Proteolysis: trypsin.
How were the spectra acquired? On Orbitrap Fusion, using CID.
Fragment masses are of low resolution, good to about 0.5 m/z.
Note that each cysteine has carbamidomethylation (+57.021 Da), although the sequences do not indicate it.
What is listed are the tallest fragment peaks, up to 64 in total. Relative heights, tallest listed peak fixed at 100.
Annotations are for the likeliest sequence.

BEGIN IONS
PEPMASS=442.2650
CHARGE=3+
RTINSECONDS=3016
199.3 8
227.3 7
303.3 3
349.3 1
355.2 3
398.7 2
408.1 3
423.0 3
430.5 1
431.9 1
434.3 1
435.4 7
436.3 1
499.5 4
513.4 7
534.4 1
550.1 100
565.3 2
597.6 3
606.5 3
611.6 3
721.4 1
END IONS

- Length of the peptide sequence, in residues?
  The peptide is 11 residues long.

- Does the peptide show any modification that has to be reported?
  No, there is none to report.

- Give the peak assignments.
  {"435.4": "y3+ +FIR", "499.5": "y8++", "550.1": "y9++ +T", "606.5": "y10++ +I", "227.3": "b2+ +LI", "597.6": "y10-H2O++", "199.3": "a2+", "436.3": "y3+ M+1"}

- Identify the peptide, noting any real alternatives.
  #1 LITGDKYVFIR - 0.99

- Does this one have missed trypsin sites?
  1, C-terminal to K6.